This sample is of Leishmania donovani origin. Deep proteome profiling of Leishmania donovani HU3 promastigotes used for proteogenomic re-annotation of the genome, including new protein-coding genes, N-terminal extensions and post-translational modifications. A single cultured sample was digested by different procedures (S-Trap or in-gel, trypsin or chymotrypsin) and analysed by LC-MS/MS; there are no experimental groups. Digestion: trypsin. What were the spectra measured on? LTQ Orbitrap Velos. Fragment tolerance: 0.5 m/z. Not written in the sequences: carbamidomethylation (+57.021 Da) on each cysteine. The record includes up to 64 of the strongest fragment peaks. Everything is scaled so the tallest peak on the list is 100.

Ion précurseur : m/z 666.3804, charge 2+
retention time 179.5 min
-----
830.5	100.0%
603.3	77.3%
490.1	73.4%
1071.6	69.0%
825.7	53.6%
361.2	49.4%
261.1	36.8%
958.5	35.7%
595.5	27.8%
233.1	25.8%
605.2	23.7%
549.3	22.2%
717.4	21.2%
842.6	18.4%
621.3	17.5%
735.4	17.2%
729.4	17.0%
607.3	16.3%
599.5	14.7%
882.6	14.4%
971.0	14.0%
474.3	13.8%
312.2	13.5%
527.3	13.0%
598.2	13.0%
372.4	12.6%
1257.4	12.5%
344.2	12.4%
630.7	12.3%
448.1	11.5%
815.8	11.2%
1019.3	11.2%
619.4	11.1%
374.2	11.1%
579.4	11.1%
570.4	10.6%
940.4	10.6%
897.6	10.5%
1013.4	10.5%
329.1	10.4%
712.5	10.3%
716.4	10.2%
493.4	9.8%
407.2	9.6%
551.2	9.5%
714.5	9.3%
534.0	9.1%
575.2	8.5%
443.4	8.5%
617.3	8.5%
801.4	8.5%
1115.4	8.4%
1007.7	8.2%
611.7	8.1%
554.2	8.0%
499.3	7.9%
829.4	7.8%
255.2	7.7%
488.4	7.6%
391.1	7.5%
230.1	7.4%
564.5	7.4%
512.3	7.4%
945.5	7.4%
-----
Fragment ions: 233.1 a2 | 261.1 b2 | 361.2 y2 | 374.2 b3 | 474.3 a4 | 490.1 y3 | 603.3 y4 | 716.4 y5 | 729.4 b6 | 830.5 y6 | 842.6 b7 | 958.5 y7 | 1071.6 y8
Sequence: FLIQNLLEWR [very high]
Mods: none | Precursor error: +4.9 ppm | Matched intensity: 46% | Bond coverage: 7 of 9 | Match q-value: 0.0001 | Precursor neutral mass: 1330.746 Da | Order not fixed by the main ion series: F1-L2, W9-R10